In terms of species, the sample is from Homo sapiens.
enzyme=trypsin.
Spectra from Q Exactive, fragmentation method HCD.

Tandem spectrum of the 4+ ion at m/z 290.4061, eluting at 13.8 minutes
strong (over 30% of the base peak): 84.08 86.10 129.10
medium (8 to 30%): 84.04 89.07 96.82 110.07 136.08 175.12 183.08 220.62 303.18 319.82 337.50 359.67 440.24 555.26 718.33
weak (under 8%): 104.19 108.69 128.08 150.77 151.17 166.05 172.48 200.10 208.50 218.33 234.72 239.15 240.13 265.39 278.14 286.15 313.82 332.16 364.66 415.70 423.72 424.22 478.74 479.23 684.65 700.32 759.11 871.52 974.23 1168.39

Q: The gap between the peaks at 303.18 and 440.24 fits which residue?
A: That is a gap of 137.06, so it matches histidine (H) (residue mass 137.06).

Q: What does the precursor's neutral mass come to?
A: 1157.595 Da, calculated as (m/z − 1.00728) × 4.

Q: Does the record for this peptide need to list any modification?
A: No modification to report.

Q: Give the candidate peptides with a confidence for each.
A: LAQKYDHQR (0.99)

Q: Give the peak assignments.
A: {"84.04": "imm(Q-NH3)", "84.08": "imm(K-NH3)", "86.10": "imm(L/I)", "110.07": "imm(H)", "136.08": "imm(Y)", "175.12": "y(1)+", "200.10": "int AQ", "220.62": "y(3)++", "278.14": "y(4)++", "286.15": "b(7)+++", "303.18": "y(2)+", "359.67": "y(5)++", "423.72": "y(6)++", "440.24": "y(3)+", "478.74": "y(7)-H2O++", "479.23": "y(7)-NH3++", "555.26": "y(4)+", "700.32": "y(5)-H2O+", "718.33": "y(5)+"}

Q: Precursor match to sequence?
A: Theoretical m/z 290.4058; mass error +1.0 ppm.